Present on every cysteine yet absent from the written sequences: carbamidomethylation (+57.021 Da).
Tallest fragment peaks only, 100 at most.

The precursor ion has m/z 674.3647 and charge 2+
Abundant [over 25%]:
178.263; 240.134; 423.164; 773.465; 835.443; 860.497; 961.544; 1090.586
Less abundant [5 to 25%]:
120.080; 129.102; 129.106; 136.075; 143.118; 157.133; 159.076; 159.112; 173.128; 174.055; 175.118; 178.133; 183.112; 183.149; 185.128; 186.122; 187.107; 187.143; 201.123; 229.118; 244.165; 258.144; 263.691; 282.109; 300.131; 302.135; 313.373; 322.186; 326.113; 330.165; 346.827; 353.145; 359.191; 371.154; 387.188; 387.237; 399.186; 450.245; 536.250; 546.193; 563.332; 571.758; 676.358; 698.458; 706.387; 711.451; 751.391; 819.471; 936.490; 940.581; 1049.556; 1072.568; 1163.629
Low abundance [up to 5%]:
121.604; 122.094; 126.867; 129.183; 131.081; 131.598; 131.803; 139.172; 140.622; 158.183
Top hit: ASVETSPLLQFR
Assignment confidence: 0.99
Mods: none
Chemical formula: C60H98N16O19
Precursor error: -3.4 ppm
Backbone bonds with an ion: 9 of 11
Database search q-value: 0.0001
Protein match: Diphosphomevalonate decarboxylase (MVD, A0A8I5NYD8)
Precursor neutral mass: 1346.715 Da
Order not shown by the fragments: A1-S2, P7-L8
Fragment ions:
175.118  y_1
322.186  y_2
450.245  y_3
563.332  y_4
773.465  y_6
387.237  y_6²⁺
860.497  y_7
961.544  y_8
1090.586  y_9
159.076  b_2
258.144  b_3
387.188  b_4
1072.568  y_9-H2O
240.134  b_3-H2O
131.081  a_2
359.191  a_4
159.112  internal-SV-CO
187.107  internal-SV
201.123  internal-VE-CO
229.118  internal-VE
330.165  internal-VET
120.080  imm(F)

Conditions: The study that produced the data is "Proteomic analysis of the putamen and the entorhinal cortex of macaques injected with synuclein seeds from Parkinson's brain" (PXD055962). The sample: organism: Papio (baboon). Peptides were generated by digestion with trypsin. Setup: Orbitrap Fusion Lumos, HCD.